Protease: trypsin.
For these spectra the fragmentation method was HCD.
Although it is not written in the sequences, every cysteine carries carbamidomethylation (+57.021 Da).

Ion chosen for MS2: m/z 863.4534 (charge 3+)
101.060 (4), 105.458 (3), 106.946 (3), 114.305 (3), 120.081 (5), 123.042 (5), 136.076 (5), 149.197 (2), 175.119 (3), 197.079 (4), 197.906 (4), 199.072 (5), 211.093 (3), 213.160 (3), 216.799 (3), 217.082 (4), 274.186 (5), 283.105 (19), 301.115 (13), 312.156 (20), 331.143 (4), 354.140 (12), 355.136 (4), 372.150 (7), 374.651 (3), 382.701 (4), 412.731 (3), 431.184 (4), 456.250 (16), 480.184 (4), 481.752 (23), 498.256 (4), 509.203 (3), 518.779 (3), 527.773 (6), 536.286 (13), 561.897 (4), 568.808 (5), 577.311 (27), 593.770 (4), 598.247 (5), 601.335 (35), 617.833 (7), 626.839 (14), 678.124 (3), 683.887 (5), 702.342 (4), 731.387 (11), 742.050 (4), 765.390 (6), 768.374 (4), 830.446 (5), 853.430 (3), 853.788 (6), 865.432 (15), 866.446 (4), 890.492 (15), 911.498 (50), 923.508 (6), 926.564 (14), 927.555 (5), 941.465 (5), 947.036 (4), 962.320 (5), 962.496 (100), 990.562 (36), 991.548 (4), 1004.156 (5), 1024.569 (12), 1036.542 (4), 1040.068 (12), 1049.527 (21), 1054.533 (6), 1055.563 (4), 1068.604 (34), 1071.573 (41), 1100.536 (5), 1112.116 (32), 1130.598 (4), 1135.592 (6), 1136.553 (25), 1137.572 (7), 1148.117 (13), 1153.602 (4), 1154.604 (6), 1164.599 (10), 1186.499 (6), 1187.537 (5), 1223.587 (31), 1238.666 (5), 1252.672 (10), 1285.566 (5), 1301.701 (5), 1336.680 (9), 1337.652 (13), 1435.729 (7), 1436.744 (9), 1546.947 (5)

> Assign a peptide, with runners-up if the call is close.
1. ESLPSDVVNLVVLSSSPTYPTEVR: high

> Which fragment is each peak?
962.50 -> y8 | 601.34 -> y5 | 1223.59 -> y11 | 1136.55 -> y10 | 481.75 -> y8^2+ | 1049.53 -> y9 | 312.16 -> b3-H2O | 865.43 -> y7 | 1252.67 -> b12 | 1336.68 -> y12 | 1436.74 -> y13 M+1 | 1435.73 -> y13 | 1135.59 -> b11-H2O | 1054.53 -> b10 | 274.19 -> y2 | 136.08 -> Y immonium | 941.47 -> b9 | 199.07 -> b2-H2O | 1036.54 -> b10-H2O | 498.26 -> PSDVV internal | 382.70 -> y6^2+ | 1153.60 -> b11 | 217.08 -> b2 | 175.12 -> y1

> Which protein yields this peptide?
FAT atypical cadherin 4 (Fat4, D3ZEH1), residues 99 to 122; the same sequence is also encoded elsewhere (other genes: 1).

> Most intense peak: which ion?
For m/z 962.496, the assignment is y8: the last 8 residues (PTYPTEVR), charge 1+.

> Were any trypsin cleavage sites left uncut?
None present.

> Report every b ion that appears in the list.
b2, b9, b10, b11 and b12.